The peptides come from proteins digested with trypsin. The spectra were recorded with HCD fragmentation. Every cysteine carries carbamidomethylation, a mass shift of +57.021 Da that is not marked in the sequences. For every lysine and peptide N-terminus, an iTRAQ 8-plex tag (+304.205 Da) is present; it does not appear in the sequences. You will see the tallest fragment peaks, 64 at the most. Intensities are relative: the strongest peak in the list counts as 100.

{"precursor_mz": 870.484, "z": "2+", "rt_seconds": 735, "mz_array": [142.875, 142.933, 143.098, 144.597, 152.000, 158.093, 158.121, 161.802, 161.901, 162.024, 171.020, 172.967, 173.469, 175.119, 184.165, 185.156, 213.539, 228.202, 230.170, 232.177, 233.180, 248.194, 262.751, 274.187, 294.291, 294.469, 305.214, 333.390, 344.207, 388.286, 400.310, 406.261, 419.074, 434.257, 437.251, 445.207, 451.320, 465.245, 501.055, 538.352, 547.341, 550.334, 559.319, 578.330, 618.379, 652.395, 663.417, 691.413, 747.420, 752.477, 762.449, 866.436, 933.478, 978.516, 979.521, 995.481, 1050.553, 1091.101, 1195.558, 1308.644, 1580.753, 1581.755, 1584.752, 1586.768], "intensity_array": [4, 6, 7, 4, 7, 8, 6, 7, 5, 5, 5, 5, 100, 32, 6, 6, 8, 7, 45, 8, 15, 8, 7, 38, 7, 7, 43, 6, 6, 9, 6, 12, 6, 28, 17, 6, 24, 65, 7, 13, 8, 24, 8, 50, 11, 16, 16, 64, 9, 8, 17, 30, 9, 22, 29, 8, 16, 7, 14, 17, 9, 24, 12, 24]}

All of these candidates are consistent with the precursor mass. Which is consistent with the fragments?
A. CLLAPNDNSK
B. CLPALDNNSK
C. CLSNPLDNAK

A = CLLAPNDNSK.

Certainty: 99%
Peak annotations:
b1 465.245
b3 691.413
b2 578.330
cleaved tag 305.214
y1 451.320
a2 550.334
y6 978.516
a1 437.251
b4 762.449
a3 663.417
y3 652.395
y2 538.352